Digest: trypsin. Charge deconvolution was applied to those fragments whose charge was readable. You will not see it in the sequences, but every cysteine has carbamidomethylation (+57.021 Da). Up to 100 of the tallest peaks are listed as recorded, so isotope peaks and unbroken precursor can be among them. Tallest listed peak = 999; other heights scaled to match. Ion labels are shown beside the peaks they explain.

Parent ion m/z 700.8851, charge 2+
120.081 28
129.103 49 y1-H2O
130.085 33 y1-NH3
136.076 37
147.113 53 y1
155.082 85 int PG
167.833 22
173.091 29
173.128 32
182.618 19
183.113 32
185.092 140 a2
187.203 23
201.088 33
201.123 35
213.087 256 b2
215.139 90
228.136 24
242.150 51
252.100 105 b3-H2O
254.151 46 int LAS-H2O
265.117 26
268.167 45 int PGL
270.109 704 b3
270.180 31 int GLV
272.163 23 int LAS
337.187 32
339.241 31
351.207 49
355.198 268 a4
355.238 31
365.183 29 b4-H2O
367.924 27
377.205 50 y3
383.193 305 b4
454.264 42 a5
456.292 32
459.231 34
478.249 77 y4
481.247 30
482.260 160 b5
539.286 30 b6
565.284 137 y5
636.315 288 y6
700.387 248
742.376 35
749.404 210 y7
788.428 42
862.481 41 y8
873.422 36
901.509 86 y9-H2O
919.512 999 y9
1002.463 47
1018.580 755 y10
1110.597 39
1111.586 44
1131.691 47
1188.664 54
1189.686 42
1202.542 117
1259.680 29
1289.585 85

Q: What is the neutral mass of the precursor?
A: 1399.756 Da [(m/z − 1.00728) × 2].

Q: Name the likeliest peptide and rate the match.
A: DPGLVGLLASTTEK (confident)